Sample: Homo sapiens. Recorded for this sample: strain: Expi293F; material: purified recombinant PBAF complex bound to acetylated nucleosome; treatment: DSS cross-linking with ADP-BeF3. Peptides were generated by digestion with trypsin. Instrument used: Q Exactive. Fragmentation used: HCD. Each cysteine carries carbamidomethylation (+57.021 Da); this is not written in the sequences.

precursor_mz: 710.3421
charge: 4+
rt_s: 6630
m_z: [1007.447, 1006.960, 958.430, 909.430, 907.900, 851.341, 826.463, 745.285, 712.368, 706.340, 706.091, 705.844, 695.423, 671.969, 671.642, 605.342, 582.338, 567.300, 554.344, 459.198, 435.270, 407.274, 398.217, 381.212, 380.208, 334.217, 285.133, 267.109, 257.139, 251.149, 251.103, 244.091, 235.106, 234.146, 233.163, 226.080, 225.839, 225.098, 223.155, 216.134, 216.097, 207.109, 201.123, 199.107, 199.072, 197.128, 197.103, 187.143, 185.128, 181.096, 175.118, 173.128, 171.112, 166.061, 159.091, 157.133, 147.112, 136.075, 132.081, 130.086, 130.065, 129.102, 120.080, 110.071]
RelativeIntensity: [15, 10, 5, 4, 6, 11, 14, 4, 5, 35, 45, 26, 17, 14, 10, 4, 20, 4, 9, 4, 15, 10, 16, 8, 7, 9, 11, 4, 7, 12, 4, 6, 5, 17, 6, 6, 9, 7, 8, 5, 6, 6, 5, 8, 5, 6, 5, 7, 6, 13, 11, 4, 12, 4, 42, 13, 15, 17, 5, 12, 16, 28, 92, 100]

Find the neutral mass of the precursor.
It is 2837.339 Da, since (m/z − 1.00728) × 4 gives that value.

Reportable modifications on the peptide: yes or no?
No.

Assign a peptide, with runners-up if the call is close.
ALLHFIMPTLFDSHEEFNEWFSK
Chance of being right: 99%

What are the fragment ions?
imm H	110.071
imm F	120.080
y1-H2O	129.102
y1-NH3	130.086
y1	147.112
a2	157.133
imm W	159.091
internal-PT-CO	171.112
internal-PT-H2O	181.096
b2	185.128
internal-SH-CO	197.103
internal-PT	199.107
internal-NE-CO	216.097
y2-H2O	216.134
internal-LH-CO	223.155
internal-SH	225.098
internal-NE-H2O	226.080
y2	234.146
internal-FS	235.106
internal-NE	244.091
internal-LH	251.149
internal-HF-CO	257.139
internal-HE	267.109
internal-HF	285.133
y3	381.212
internal-LHF	398.217
a4	407.274
b4	435.270
a5	554.344
y4	567.300
b5	582.338
y16³⁺	671.642
b6	695.423
p-H2O⁴⁺	705.844
p-NH3⁴⁺	706.091
p-NH3⁴⁺+i	706.340
b7	826.463
y14²⁺	907.900
y15²⁺	958.430
y16²⁺	1006.960